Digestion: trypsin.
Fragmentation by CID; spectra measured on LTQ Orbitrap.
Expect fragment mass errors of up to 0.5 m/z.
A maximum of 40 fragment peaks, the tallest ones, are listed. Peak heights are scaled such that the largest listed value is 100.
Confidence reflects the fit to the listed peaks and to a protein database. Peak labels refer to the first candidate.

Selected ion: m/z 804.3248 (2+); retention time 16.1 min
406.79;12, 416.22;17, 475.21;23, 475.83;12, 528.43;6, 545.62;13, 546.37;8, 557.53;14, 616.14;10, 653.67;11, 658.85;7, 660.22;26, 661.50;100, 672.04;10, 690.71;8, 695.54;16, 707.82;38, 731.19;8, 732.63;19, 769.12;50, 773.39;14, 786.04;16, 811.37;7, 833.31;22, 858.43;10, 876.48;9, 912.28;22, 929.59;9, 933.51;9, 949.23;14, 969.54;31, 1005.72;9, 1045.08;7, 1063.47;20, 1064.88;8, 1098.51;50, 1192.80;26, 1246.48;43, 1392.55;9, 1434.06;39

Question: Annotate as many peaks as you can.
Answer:
y4 475.21
y6 +GE 661.50
y8 +TA 833.31
y10 +DD 1063.47
y13 +EAE 1392.55
b4 416.22
b6 +ED 660.22
b8 +DT 876.48
y12-NH3 1246.48
b5-NH3 528.43
b8-H2O 858.43

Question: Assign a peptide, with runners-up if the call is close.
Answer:
#1 TNEAEDDTAGEGNER | 0.99